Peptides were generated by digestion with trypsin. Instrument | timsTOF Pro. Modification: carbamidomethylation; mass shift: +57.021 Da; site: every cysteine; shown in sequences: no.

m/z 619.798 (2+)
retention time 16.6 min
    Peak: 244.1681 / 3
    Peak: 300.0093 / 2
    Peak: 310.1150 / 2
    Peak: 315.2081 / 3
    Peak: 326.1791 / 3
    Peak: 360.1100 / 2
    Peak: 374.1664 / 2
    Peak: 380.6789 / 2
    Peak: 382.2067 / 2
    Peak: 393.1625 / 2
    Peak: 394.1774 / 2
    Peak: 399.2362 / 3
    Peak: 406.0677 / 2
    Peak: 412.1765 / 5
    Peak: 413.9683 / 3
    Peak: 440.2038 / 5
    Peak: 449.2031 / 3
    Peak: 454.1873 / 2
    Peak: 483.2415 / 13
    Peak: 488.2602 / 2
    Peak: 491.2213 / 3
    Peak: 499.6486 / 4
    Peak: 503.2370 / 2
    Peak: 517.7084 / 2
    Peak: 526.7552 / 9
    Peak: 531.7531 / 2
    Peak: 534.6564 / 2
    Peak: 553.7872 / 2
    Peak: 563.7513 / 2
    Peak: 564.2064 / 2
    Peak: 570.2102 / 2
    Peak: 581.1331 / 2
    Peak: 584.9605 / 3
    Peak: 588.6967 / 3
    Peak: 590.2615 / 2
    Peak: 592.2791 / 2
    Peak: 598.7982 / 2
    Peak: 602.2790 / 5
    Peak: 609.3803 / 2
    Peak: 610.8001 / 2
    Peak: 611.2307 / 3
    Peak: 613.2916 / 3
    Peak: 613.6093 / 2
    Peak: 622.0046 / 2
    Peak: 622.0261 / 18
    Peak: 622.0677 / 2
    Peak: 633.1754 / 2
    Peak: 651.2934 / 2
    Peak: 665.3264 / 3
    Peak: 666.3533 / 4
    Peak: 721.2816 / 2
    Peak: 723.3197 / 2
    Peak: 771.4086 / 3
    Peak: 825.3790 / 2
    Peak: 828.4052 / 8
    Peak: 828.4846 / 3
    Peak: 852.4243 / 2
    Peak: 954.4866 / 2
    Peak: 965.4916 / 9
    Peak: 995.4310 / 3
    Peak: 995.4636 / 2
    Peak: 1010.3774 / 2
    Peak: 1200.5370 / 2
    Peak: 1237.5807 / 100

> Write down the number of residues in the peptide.
Its length is 12 residues.

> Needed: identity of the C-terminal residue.
That is lysine (K).

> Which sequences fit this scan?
{"WSHGADNVGAPK": "high"}

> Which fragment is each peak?
244.17 [y2], 315.21 [y3], 393.16 [b3-18], 454.19 [b9-17(2+)], 483.24 [y10(2+)], 526.76 [y11(2+)], 610.80 [precursor-18(2+)], 771.41 [y8], 828.41 [y9], 965.49 [y10], 995.43 [b10]